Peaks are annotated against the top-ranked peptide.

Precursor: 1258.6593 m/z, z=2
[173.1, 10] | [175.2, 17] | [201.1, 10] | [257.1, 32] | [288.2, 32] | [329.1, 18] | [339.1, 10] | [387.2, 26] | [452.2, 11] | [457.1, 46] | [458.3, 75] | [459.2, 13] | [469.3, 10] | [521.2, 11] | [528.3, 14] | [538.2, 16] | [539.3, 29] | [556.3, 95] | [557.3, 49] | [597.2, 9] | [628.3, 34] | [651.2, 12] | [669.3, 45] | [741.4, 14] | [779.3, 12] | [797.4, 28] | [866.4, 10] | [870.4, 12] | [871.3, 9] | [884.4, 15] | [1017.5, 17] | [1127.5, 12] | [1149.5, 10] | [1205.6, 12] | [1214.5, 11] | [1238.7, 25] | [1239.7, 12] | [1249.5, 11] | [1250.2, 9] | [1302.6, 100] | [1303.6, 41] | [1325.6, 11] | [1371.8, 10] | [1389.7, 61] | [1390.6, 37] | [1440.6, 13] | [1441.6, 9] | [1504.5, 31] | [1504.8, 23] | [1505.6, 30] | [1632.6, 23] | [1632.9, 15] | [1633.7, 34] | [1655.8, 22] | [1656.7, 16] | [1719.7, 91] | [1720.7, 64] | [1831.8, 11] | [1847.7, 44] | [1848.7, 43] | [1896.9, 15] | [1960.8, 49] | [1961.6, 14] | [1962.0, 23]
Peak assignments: 173.1 (a2), 175.2 (y1), 201.1 (b2), 288.2 (y2), 329.1 (b3), 387.2 (y3), 457.1 (b4), 458.3 (y4), 459.2 (y4 M+1), 528.3 (a5), 538.2 (b5-H2O), 539.3 (y5-H2O or b5-NH3), 556.3 (b5), 557.3 (y5), 628.3 (y6), 669.3 (b6), 741.4 (y7), 779.3 (b7-H2O), 797.4 (b7), 866.4 (b8-H2O), 870.4 (y8), 884.4 (b8), 1017.5 (y9), 1127.5 (b10), 1149.5 (y21-H2O^2+), 1205.6 (y11), 1214.5 (b11), 1249.5 (parent-H2O^2+), 1302.6 (y12), 1303.6 (y12 M+1), 1389.7 (y13), 1390.6 (y13 M+1), 1504.5 (y14), 1632.9 (y15), 1719.7 (y16), 1720.7 (y16 M+1), 1847.7 (y17), 1848.7 (y17 M+1), 1960.8 (y18)
Candidate: SIQQVLQSQDSPSTM(+15.99)ELAVAVLR
Match probability: 99%
Modifications: oxidation on M15; Elemental formula: C106H182N30O38S; Matched intensity: 76%; Bonds covered: 20 of 22; Organism: Mus musculus; Observed mass: 2515.304 Da; Order not fixed by the main ion series: S1-I2, S13-T14

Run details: The sample comes from Mus musculus. Protein digestion was performed with trypsin. The measurements used Orbitrap Fusion Lumos as the mass spectrometer and HCD for fragmentation. The fragment scans are low resolution (about ±0.5 m/z).